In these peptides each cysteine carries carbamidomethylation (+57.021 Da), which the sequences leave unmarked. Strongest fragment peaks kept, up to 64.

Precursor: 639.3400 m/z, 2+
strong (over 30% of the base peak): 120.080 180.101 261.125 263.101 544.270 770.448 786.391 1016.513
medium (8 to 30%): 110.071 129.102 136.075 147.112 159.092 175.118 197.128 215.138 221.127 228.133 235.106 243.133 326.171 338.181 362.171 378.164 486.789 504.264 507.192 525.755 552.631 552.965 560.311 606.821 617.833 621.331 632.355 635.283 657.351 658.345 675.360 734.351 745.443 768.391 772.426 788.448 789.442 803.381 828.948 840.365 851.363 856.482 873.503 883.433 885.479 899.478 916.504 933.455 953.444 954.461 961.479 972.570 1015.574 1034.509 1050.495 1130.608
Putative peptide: FDVQLK[Carbamyl]DLEK (confidence 90%)
Molecular formula: C57H92N14O19; Mass error: -0.7 ppm; Share of listed intensity explained: 27%; Cleavages seen: 7 of 9; Taxon: Homo sapiens; Precursor neutral mass: 1276.665 Da
Ion assignments:
147.112: y1
504.264: y4
675.360: y5
788.448: y6
916.504: y7
1015.574: y8
1130.608: y9
263.101: b2
362.171: b3
129.102: y1-18
657.351: y5-18
899.478: y7-17
235.106: a2
120.080: F immonium

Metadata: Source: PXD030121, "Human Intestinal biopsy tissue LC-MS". Sample species: Homo sapiens. Conditions of this sample: material: colon biopsy tissue; clinical group: severe ulcerative colitis; treatment: none (no infliximab history). The peptides result from digestion with trypsin. Spectra from Orbitrap Exploris 480, fragmentation method HCD.